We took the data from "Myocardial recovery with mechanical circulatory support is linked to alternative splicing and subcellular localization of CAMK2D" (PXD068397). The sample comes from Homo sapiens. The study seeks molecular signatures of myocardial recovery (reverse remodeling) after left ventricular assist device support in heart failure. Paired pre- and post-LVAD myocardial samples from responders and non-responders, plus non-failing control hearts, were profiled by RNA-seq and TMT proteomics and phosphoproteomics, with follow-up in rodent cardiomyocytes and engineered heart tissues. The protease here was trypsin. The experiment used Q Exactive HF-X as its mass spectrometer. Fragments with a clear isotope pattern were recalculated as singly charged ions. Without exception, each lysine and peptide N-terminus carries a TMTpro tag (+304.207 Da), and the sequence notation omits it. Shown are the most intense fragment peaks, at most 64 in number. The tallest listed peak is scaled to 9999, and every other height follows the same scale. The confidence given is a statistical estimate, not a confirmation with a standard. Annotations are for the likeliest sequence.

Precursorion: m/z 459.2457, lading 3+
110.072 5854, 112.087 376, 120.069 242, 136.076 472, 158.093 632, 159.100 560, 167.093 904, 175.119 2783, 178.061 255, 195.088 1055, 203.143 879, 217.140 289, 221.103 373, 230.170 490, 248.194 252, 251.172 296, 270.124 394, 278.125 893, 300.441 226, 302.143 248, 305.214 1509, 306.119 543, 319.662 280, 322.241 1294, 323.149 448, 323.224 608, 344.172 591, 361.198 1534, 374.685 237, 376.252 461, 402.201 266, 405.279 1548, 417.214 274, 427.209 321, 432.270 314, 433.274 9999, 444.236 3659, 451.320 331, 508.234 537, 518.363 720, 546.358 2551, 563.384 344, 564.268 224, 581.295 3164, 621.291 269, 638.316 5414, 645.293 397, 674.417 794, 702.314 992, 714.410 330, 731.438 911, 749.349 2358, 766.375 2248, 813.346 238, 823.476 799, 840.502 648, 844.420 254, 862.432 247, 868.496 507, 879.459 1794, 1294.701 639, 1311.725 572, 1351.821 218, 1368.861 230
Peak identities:
175.119,y1
361.198,y2
508.234,y3
645.293,y4
323.149,y4(2+)
702.314,y5
433.274,b1
546.358,b2
674.417,b3
731.438,b4
868.496,b5
158.093,y1-NH3
344.172,y2-NH3
444.236,y3-CH4SO
581.295,y4-CH4SO
638.316,y5-CH4SO
766.375,y6-CH4SO
813.346,y6-NH3
879.459,y7-CH4SO
714.410,b4-NH3
405.279,a1
518.363,a2
840.502,a5
167.093,internal GH-CO
195.088,internal GH
110.072,H immonium
112.087,R-NH3 immonium
305.214,whole tag
Best candidate: QLQGHM[+15.9949]WR
Estimated confidence: high, 99%
Molecular formula: C54[13C]7H95N17[15N]2O15S | Theoretical neutral mass: 1374.7151 Da | Backbone bonds with an ion: 7 of 7 | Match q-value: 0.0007 | From protein: Enolase-phosphatase E1 (ENOPH1, Q9UHY7) | Residues: 112-119 | Protein's organism: Homo sapiens | Measured neutral mass: 1374.715 Da